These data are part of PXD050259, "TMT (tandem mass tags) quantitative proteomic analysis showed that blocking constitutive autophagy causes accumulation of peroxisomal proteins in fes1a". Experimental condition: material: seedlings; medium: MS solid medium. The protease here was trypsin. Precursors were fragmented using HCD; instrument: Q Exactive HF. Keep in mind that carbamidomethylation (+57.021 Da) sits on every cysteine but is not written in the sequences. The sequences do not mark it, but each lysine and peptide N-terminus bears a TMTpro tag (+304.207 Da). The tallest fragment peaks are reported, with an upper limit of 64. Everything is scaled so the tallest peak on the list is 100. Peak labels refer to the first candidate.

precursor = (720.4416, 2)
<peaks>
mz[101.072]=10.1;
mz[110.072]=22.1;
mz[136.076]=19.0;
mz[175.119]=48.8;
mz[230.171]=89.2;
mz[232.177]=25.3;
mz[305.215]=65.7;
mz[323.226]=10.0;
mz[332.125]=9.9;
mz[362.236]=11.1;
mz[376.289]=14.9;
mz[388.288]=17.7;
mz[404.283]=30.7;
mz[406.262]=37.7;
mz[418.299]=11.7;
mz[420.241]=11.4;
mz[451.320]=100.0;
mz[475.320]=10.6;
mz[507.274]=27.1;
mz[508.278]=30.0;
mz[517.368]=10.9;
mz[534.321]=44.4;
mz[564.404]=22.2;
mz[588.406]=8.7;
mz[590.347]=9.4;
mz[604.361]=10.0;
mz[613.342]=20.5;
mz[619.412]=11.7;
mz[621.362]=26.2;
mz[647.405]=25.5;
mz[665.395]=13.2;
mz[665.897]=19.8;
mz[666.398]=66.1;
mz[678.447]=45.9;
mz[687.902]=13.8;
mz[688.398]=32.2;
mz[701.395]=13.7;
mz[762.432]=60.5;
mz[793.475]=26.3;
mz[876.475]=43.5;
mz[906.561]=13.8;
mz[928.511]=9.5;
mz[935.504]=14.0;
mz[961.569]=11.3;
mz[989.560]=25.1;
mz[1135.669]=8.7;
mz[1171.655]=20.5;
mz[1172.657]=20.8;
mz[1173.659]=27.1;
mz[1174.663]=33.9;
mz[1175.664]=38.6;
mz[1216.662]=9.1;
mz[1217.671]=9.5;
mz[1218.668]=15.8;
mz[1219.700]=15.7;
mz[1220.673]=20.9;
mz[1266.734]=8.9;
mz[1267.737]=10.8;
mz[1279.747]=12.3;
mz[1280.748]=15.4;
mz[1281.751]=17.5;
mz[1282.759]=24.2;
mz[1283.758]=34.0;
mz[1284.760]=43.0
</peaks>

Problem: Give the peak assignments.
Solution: y1 = 451.320, y2 = 564.404, y3 = 678.447, y4 = 793.475, y5 = 906.561, b1 = 406.262, b2 = 534.321, b3 = 647.405, b4 = 762.432, b5 = 876.475, b6 = 989.560, a3 = 619.412, a6 = 961.569, imm. Q = 101.072, cleaved tag = 305.215

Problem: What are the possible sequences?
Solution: TQIDNIK
Assignment confidence: 0.99
Other contenders: -

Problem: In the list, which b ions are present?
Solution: b1, b2, b3, b4, b5 and b6.

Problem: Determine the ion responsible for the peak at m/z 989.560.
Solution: The peak at m/z 989.560 belongs to b6, i.e. the first 6 residues (TQIDNI), charge 1+.

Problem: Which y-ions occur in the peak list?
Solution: y1, y2, y3, y4 and y5.